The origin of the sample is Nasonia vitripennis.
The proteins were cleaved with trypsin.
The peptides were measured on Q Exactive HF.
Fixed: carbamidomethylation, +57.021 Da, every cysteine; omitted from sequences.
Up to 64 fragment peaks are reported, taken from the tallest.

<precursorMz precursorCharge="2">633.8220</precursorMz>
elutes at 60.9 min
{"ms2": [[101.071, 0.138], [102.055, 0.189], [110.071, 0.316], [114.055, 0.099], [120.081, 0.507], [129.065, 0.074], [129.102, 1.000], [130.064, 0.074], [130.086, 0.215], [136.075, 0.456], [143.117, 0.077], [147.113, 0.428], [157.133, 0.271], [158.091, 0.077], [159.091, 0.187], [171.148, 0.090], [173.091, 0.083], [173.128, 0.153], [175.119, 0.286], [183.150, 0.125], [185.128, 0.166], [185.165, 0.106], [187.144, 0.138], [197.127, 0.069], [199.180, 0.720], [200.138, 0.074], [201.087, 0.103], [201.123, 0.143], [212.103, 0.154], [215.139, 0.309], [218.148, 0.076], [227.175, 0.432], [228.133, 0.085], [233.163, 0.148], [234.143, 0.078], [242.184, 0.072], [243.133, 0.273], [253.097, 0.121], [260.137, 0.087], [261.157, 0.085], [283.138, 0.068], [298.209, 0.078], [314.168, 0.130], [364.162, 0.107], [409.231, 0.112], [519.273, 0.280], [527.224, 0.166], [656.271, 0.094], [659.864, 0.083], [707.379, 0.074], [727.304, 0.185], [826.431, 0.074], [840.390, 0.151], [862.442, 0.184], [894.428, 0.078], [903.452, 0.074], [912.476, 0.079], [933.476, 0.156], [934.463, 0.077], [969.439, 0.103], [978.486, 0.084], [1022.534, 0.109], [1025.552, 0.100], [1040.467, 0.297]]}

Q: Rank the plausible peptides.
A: LLAELAEYCGK (confidence 99%)

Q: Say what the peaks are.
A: {"y1-H2O+": 129.10, "a2+": 199.18, "immonium Y": 136.08, "b2+": 227.18, "y1+": 147.11, "y9+": 1040.47, "y1-NH3+": 130.09, "immonium E": 102.06, "y6+": 727.30, "y4+": 527.22, "y7+": 840.39, "LAE internal": 314.17, "y3+": 364.16, "y8+": 969.44, "y5+": 656.27, "b3+": 298.21}